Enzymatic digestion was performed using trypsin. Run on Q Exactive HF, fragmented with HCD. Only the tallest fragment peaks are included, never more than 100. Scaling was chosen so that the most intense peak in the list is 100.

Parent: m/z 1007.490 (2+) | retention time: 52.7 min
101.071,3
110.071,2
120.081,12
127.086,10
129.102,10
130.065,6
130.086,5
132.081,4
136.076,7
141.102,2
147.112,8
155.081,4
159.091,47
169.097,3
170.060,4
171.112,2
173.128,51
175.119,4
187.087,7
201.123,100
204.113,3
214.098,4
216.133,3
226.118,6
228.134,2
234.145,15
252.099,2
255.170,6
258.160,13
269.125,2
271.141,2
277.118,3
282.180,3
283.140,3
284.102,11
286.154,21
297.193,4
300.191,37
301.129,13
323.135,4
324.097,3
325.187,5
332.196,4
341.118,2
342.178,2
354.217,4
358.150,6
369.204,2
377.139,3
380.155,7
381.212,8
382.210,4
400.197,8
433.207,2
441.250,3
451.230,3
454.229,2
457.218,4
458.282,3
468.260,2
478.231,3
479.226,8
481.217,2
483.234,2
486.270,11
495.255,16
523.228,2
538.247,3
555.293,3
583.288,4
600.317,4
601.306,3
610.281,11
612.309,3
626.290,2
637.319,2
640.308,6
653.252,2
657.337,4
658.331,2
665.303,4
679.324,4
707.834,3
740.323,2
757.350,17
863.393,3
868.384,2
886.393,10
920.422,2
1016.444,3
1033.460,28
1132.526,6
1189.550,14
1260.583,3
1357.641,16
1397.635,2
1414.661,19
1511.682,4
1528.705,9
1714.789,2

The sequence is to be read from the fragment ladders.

For precursor m/z 1007.490 and charge 2+: neutral mass 2012.965 Da.

The y-ion series, read from the C-terminus, with a start of 19.018 (water plus a proton):
y1 147.112: +128.094 = K
y2 234.145: +87.033 = S
y3 381.212: +147.067 = F
y4 495.255: +114.043 = N
y5 610.281: +115.026 = D
y6 757.350: +147.069 = F
y7 886.393: +129.043 = E
y8 1033.460: +147.067 = F
y9 1132.526: +99.066 = V
y10 1189.550: +57.024 = G
y11 1260.583: +71.033 = A
y12 1357.641: +97.058 = P
y13 1414.661: +57.020 = G
y14 1528.705: +114.044 = N
y15 1714.789: +186.084 = W
From: last y ion; to: whole peptide (MH+); difference: 299.18 = an unread stretch

Stepping through the b ions from the N-terminus, beginning from a proton (1.007):
b2 201.123: +200.116 = a gap that may be L/I + S, or T + V (this step gives no order)
b3 300.191: +99.068 = V
b4 486.270: +186.079 = W
b5 600.317: +114.047 = N
b6 657.337: +57.020 = G

Putting the steps together: {200.116}VWNGPAGVFEFDNFSK. This is not a full sequence.

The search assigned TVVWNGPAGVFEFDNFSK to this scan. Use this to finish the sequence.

200.116: TV, 200.116 by calculation
The whole peptide comes to 2012.963 Da, against 2012.965 measured.

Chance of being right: 0.99
Assigned peaks:
immonium F	120.081
int(GP-28)	127.086
y1-18	129.102
y1-17	130.086
int(PA-28)	141.102
y1	147.112
int(GP)	155.081
immonium W	159.091
int(PA)	169.097
a2	173.128
b2	201.123
y2-18	216.133
int(GPA)	226.118
int(AGV)	228.134
y2	234.145
int(VW-28)	258.160
int(NGP)	269.125
int(FE)	277.118
b3-18	282.180
int(GPAG)	283.140
int(VW)	286.154
b3	300.191
int(WN)	301.129
int(PAGV)	325.187
int(WNG)	358.150
y3	381.212
int(VWN)	400.197
int(GVFE)	433.207
int(VWNG)	457.218
b4-18	468.260
y4-17	478.231
b4	486.270
y4	495.255
b5-17	583.288
b5	600.317
y5	610.281
b6-17	640.308
b6	657.337
y12(2+)	679.324
y13(2+)	707.834
y6-17	740.323
y6	757.350
y7-18	868.384
y7	886.393
y8	1033.460
y9	1132.526
y10	1189.550
y11	1260.583
y12	1357.641
y13-17	1397.635
y13	1414.661
y14-17	1511.682
y14	1528.705
y15	1714.789